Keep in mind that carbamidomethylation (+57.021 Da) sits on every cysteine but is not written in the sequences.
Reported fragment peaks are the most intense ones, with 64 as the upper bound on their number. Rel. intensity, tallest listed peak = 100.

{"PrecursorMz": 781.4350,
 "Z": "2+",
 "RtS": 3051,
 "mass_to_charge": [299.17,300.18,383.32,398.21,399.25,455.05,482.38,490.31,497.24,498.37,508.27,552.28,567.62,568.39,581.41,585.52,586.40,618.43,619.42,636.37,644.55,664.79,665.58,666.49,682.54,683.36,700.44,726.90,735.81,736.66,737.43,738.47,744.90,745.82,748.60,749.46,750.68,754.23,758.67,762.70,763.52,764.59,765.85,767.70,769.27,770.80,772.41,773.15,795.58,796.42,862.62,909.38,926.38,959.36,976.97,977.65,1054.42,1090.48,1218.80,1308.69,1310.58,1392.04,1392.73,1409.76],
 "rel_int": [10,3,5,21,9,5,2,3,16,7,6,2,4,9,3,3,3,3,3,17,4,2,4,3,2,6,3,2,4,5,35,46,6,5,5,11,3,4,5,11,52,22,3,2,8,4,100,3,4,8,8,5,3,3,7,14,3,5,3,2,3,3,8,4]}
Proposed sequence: QSQQLDLLQQQVK[Label:13C(6)]
Conf.: almost certain
Mods: a heavy SILAC label on K13
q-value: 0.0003
Source protein: Ankycorbin (Rai14, Q9EP71)
Protein's organism: Mus musculus
Residues the ladder does not order: Q1-Q3, Q4-L5
Annotated peaks: 772.41 = precursor-H2O²⁺, 636.37 = y5, 977.65 = y8, 749.46 = y6, 568.39 = b5-NH3, 796.42 = b7-NH3, 862.62 = y7, 1392.73 = b12-NH3, 508.27 = y4, 683.36 = b6-NH3, 455.05 = b4-NH3, 909.38 = b8-NH3, 1409.76 = b12, 1218.80 = y10, 926.38 = b8, 618.43 = y5-H2O, 700.44 = b6, 490.31 = y4-H2O, 1054.42 = b9, 1310.58 = b11

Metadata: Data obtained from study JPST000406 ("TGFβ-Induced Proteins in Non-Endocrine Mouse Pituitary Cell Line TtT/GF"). This one is from Mus musculus. Experimental condition: strain: TtT/GF; material: cultured cells; silac mix: vehicle (light) and SB431542 TGFβ receptor I inhibitor (heavy); fraction: fraction 9. Digest: trypsin. The spectra were recorded on LTQ Orbitrap. The fragment scans are low resolution (about ±0.5 m/z).